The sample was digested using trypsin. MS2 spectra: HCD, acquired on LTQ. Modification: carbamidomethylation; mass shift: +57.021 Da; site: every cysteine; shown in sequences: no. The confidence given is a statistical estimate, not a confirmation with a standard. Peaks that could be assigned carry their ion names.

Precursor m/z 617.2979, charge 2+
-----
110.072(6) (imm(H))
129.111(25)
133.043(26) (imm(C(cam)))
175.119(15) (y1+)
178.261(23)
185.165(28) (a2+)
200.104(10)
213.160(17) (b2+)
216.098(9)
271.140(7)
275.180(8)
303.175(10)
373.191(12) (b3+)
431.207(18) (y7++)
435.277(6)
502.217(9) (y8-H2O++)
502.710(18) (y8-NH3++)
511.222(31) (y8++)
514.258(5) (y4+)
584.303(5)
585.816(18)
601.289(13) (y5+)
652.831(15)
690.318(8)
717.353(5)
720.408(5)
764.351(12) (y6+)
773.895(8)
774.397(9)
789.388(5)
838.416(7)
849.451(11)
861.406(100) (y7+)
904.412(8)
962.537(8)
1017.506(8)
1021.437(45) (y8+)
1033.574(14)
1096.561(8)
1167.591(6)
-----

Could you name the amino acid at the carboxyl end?
Arginine, written R.

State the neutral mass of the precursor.
Neutral mass: 1232.581 Da; formula: (m/z − 1.00728) × 2.

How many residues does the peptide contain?
The peptide has 10 residues.

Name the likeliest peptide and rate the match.
IVCPYSHAMR [near certain]

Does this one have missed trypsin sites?
None were missed.

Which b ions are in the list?
b2 and b3.

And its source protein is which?
Probable organic hydroperoxide resistance (Osmotically inducible) protein (RHE_CH01174, Q2KB07), residues 121 to 130.

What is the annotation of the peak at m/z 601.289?
m/z 601.289 represents y5+, namely the last 5 residues (SHAMR), charge 1+.